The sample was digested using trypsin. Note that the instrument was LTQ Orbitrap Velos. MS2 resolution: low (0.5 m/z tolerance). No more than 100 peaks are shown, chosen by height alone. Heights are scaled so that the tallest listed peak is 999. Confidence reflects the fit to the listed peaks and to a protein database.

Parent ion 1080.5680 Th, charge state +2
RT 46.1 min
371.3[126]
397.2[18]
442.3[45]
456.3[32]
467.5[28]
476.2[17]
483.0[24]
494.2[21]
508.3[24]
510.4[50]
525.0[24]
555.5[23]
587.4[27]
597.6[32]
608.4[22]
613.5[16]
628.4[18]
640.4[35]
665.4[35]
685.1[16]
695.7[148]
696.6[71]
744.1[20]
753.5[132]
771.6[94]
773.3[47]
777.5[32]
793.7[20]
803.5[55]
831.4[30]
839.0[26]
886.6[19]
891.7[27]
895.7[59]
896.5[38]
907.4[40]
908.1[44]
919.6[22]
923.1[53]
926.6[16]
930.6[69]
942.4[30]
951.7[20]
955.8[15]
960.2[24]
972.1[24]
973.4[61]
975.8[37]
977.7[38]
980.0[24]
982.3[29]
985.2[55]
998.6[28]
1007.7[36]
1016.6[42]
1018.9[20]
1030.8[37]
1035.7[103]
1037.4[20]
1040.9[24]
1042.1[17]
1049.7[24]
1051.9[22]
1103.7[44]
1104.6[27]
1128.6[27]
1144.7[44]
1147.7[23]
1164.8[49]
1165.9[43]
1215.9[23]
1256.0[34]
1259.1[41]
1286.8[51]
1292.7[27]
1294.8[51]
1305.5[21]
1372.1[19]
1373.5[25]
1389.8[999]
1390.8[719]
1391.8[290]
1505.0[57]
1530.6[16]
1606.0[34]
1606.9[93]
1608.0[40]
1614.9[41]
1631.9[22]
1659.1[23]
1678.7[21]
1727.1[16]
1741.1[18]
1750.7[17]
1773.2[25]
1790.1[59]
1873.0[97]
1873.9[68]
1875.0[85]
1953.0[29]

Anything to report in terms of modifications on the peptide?
No, none.

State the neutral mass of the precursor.
2159.121 Da, i.e. (m/z − 1.00728) × 2.

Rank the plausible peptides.
IQEIATDPGAEKNYKVDLR - confident

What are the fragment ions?
y12 1389.8, y12 13C 1390.8, y12 2+ 695.7, b7-H2O 753.5, b3 371.3, y8 1035.7, b17 1873.0, b7 771.6, b17 13C 1873.9, y16 1790.1, y16 2+ 895.7, y13 1505.0, y9 1164.8, y9 13C 1165.9, y14 1606.0, a4 456.3, b4-NH3 467.5, y11 1292.7, y17 2+ 960.2, b5 555.5, y9-NH3 1147.7, y6 793.7

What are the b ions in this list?
b3, b5, b7 and b17.

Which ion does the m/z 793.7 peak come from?
The peak at m/z 793.7 belongs to y6, i.e. the last 6 residues (YKVDLR), charge 1+.